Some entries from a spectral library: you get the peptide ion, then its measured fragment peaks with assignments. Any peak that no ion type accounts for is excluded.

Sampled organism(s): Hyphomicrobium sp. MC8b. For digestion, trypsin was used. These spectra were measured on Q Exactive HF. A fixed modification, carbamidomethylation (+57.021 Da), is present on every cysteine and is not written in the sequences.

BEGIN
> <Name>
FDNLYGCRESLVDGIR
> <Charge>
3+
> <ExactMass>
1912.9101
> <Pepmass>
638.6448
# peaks
1244.596: 9% [y11-NH3]
888.470: 4% [y8]
883.931: 17% [y15++]
875.411: 5% [y15-NH3++]
826.419: 13% [y14++]
769.389: 6% [y13++]
759.430: 11% [y7]
712.851: 35% [y12++]
631.317: 19% [y11++]
559.318: 5% [y5]
460.251: 5% [y4]
377.145: 11% [b3]
345.224: 100% [y3]
263.102: 23% [b2]
235.107: 14% [a2]
230.077: 12% [int DN]
228.136: 4% [int NL]
200.140: 9% [int NL-CO]
175.119: 48% [y1]
171.113: 3% [int GI]
158.093: 14% [y1-NH3]
143.118: 6% [int GI-CO]
136.076: 40% [imm Y]
END
How sure: 0.99

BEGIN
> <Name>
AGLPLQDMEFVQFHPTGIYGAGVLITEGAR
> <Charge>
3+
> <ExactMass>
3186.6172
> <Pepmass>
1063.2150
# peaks
1987.010: 3% [y19]
1858.992: 7% [y18]
1711.915: 17% [y17]
1574.853: 100% [y16]
1556.832: 6% [y16-H2O]
1477.800: 9% [y15]
1376.750: 12% [y14]
1368.656: 5% [y25++]
1360.155: 9% [y25-NH3++]
1319.722: 4% [y13]
1304.645: 7% [y24++]
1247.141: 6% [y23++]
1206.645: 26% [y12]
1181.626: 6% [y22++]
1117.084: 4% [y21++]
1043.580: 27% [y11]
986.556: 7% [y10]
985.514: 8% [y19-NH3++]
915.529: 14% [y9]
858.498: 3% [y8]
856.957: 6% [y17++ 13C]
856.461: 5% [y17++]
847.449: 5% [y17-H2O++]
759.436: 9% [y7]
646.352: 6% [y6]
533.267: 8% [y5]
523.184: 3% [int DMEF]
454.229: 18% [int PLQD]
452.286: 3% [b5]
424.290: 5% [a5]
413.192: 5% [int QFH]
376.117: 5% [int DME]
375.203: 4% [int FVQ]
341.216: 4% [int AGVL]
339.202: 25% [b4]
311.208: 5% [a4]
303.177: 9% [y3]
285.134: 5% [int FH]
244.092: 4% [int QD]
242.149: 6% [b3]
235.119: 6% [int HP]
END
How sure: 0.99

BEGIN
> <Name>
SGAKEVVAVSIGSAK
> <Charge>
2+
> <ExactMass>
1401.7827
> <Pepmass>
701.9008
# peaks
1059.599: 12% [y11]
930.567: 17% [y10]
928.495: 3% [b10]
831.494: 18% [y9]
742.403: 4% [b8]
732.422: 15% [y8]
671.367: 3% [b7]
661.383: 3% [y7]
572.307: 9% [b6]
562.322: 16% [y6]
475.289: 5% [y5]
473.236: 16% [b5]
455.224: 13% [b5-H2O]
399.222: 3% [int EVVA]
386.204: 3% [int GAKE]
362.204: 20% [y4]
357.214: 4% [int KEV]
344.194: 12% [b4]
258.144: 5% [int KE]
240.134: 11% [int KE-H2O]
218.149: 9% [y2]
216.098: 4% [b3]
201.121: 3% [y2-NH3]
200.140: 17% [y2-H2O]
147.113: 14% [y1]
145.061: 5% [b2]
130.087: 5% [y1-NH3]
129.102: 100% [y1-H2O]
END
How sure: 0.99